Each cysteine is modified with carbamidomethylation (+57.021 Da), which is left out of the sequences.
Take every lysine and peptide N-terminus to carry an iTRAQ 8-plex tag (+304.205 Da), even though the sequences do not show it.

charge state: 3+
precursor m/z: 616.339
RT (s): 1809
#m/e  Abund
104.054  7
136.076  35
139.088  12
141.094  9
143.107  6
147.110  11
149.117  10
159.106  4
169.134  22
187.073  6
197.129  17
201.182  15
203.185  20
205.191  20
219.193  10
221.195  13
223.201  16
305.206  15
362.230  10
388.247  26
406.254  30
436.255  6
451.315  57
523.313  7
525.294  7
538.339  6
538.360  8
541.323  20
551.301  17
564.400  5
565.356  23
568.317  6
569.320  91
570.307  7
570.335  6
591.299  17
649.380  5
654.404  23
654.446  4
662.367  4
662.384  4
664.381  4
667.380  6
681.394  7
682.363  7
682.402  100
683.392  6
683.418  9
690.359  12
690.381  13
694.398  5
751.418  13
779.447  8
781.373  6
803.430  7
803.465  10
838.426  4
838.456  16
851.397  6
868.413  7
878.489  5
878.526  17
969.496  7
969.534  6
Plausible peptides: {"TYIPVMSGENK": "99%"}
PTMs: only the fixed ones | Formula: C68[13C]14H135N19[15N]2O24S | Monoisotopic mass: 1846.0120 Da | Bonds covered: 10 of 10 | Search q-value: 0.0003 | Organism: Felis catus | Observed mass: 1845.995 Da | Stretches of unproven order: none
Assignments:
* 451.32 = y1+
* 565.36 = y2+
* 694.40 = y3+
* 751.42 = y4+
* 838.46 = y5+
* 969.50 = y6+
* 406.25 = b1+
* 569.32 = b2+
* 682.40 = b3+
* 779.45 = b4+
* 878.53 = b5+
* 551.30 = b2-H2O+
* 541.32 = a2+
* 654.40 = a3+
* 169.13 = int. PV-CO
* 197.13 = int. PV
* 104.05 = immonium M
* 136.08 = immonium Y

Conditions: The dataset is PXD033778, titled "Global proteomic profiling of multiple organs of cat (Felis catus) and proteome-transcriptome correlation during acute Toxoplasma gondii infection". Organism of origin: Felis catus. The sample: time: 7 days post-infection. Protein cleavage by trypsin. Instrument | TripleTOF 5600.